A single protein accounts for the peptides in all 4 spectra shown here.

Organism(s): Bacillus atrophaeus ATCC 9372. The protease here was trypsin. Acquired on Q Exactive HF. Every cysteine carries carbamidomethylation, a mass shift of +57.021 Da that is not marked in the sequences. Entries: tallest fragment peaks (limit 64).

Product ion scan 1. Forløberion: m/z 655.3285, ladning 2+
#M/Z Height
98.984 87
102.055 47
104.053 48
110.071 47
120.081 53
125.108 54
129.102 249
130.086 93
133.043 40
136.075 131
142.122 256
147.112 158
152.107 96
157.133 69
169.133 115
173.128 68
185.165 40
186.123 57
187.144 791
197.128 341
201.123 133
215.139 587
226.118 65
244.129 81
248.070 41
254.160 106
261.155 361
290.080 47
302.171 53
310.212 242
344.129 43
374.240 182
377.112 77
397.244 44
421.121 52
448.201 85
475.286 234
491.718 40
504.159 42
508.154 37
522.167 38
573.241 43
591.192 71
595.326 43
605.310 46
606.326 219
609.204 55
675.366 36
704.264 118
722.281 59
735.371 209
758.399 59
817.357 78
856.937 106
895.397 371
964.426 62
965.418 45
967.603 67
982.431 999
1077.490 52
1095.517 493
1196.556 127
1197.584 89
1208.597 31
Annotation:
147.112 → y1
261.155 → y2
374.240 → y3
475.286 → y4
606.326 → y5
735.371 → y6
895.397 → y7
448.201 → y7++
982.431 → y8
491.718 → y8++
1095.517 → y9
1196.556 → y10
215.139 → b2
129.102 → y1-H2O
130.086 → y1-NH3
244.129 → y2-NH3
964.426 → y8-H2O
197.128 → b2-H2O
310.212 → b3-H2O
397.244 → b4-H2O
817.357 → b7-H2O
187.144 → a2
173.128 → int(LS-CO)
201.123 → int(LS)
248.070 → int(SC)
290.080 → int(CE)
302.171 → int(TLS)
377.112 → int(SCE)
421.121 → int(CEM)
508.154 → int(SCEM)
522.167 → int(CEMT)
102.055 → imm(E)
104.053 → imm(M)
133.043 → imm(C(cam))
Leading candidate: LTLSCEMTINK
Conf.: high, 99%

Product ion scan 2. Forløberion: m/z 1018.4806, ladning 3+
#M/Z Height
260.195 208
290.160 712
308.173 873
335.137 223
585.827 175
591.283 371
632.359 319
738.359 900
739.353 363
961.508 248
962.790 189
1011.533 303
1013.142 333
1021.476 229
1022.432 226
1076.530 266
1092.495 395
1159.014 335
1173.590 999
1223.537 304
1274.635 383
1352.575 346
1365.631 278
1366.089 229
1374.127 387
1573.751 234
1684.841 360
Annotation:
260.195 → y2
632.359 → y5
961.508 → y8
1076.530 → y9
1173.590 → y10
1274.635 → y11
1573.751 → y14
308.173 → b3
591.283 → b6
738.359 → b7
1021.476 → b10
1092.495 → b11
1223.537 → b12
1352.575 → b13
290.160 → b3-H2O
Leading candidate: HGLPGEFPGEAMEQANNTPDTIDEKDLK
Conf.: high, 99%

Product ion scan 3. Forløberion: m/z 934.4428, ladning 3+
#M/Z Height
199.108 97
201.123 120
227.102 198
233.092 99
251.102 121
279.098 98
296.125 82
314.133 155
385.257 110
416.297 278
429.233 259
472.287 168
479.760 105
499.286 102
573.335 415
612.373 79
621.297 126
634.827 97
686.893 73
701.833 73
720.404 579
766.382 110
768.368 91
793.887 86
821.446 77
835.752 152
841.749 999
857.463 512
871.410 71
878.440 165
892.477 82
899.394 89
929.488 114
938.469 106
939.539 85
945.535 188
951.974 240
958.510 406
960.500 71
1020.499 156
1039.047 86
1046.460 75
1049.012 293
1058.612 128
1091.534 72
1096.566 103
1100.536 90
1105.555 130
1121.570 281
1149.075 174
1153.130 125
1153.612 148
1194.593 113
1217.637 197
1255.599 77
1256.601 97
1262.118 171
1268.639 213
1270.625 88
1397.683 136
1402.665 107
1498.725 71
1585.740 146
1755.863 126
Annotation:
385.257 → y3
472.287 → y4
573.335 → y5
720.404 → y6
857.463 → y7
429.233 → y7++
958.510 → y8
479.760 → y8++
1121.570 → y9
1268.639 → y10
634.827 → y10++
1397.683 → y11
1498.725 → y12
1755.863 → y15
878.440 → y15++
951.974 → y16++
1020.499 → y17++
1049.012 → y18++
1105.555 → y19++
1149.075 → y20++
1262.118 → y22++
841.749 → y22+++
279.098 → b2
899.394 → b8
1046.460 → b9
251.102 → a2
199.108 → int(PE-CO)
201.123 → int(SL)
227.102 → int(PE)
296.125 → int(PES-H2O)
314.133 → int(PES)
621.297 → int(PESLGH)
Leading candidate: YDPESLGHFGLSTEFYTHFTSPIR
Conf.: high, 99%

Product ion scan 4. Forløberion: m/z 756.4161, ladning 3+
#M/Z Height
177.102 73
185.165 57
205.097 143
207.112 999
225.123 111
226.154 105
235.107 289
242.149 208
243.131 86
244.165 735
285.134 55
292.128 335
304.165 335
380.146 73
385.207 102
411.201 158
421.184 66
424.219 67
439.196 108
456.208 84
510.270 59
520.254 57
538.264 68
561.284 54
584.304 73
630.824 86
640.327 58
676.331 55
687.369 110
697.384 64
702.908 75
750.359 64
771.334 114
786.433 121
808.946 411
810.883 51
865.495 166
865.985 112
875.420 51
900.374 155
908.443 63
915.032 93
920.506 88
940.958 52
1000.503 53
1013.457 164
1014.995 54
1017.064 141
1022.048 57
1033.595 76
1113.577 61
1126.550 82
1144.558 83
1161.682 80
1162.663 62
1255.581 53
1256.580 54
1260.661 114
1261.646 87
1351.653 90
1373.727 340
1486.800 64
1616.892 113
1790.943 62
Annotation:
244.165 → y2
920.506 → y8
1033.595 → y9
1161.682 → y10
702.908 → y12++
1616.892 → y14
808.946 → y14++
865.495 → y15++
1017.064 → y18++
235.107 → b2
292.128 → b3
439.196 → b4
538.264 → b5
226.154 → y2-H2O
421.184 → b4-H2O
520.254 → b5-H2O
207.112 → a2
411.201 → a4
510.270 → a5
177.102 → int(FG-CO)
205.097 → int(FG)
304.165 → int(GFV)
456.208 → int(PDDK)
584.304 → int(PDDKK)
697.384 → int(PDDKKI)
Leading candidate: SFGFVIPDDKKITSDIFIPK
Conf.: high, 99%

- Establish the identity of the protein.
  Ribonuclease R (rnr, A0ABM5M0Y5).

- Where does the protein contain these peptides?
  SFGFVIPDDKKITSDIFIPK (149-168), HGLPGEFPGEAMEQANNTPDTIDEKDLK (219-246), LTLSCEMTINK (339-349), YDPESLGHFGLSTEFYTHFTSPIR (538-561).

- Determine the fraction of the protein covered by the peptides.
  Sequence coverage: 83/779 residues, 11%.